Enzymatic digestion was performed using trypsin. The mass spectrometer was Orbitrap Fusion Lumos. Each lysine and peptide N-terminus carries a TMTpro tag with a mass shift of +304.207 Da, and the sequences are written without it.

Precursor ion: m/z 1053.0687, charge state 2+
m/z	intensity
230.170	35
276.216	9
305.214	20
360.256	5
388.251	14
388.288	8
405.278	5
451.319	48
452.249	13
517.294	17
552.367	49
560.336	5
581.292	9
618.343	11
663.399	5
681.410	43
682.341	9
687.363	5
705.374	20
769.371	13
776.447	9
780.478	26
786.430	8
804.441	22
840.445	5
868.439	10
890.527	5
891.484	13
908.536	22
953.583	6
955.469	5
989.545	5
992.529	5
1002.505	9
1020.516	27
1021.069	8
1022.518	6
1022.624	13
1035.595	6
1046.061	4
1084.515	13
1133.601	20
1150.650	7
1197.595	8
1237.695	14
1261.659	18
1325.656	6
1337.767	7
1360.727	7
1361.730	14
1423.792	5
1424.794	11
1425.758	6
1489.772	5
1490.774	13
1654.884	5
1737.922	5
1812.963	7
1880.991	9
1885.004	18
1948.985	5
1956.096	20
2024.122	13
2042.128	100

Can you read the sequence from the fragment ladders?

Neutral precursor mass: 2104.123 Da, from m/z 1053.0687 at charge 2+.

Reading the y ions from the C-terminus, with water plus a proton (19.018) as the start:
y1 451.319: +432.301 = K(+304.21)
y2 552.367: +101.048 = T
y3 681.410: +129.043 = E
y4 780.478: +99.068 = V
y5 908.536: +128.058 = Q
y? 1237.695: +329.159 = an open gap
y? 1423.792: +186.097 = a mass that would fit W, or S + V
MH+ - last y ion: 681.34 = an open gap

b-ion ladder, read starting at the N-terminus, from a single proton (1.007):
b1 452.249: +451.242 = M(+15.99) with the terminal +304.21
b2 581.292: +129.043 = E
b3 682.341: +101.049 = T
b4 769.371: +87.030 = S
b5 868.439: +99.068 = V
b6 955.469: +87.030 = S
b7 1084.515: +129.046 = E
b8 1197.595: +113.080 = L/I
b9 1325.656: +128.061 = Q

The match is the peptide M[Oxidation]ETSVSEIQVETK. Its calculated mass is 2104.122 Da. Caveat: nothing in these steps tells L from I.

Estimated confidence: near certain
Ions assigned: y1 451.319, y2 552.367, y3 681.410, y4 780.478, y5 908.536, y8 1237.695, y10 1423.792, b1 452.249, b2 581.292, b3 682.341, b4 769.371, b5 868.439, b6 955.469, b7 1084.515, b8 1197.595, b9 1325.656, y3-H2O 663.399, y5-H2O 890.527, b2-CH4SO 517.294, b3-CH4SO 618.343, b4-CH4SO 705.374, b5-CH4SO 804.441, b7-CH4SO 1020.516, b8-CH4SO 1133.601, b9-CH4SO 1261.659, b10-CH4SO 1360.727, b11-CH4SO 1489.772, a5 840.445, parent-CH4SO(2+) 1021.069, whole tag 305.214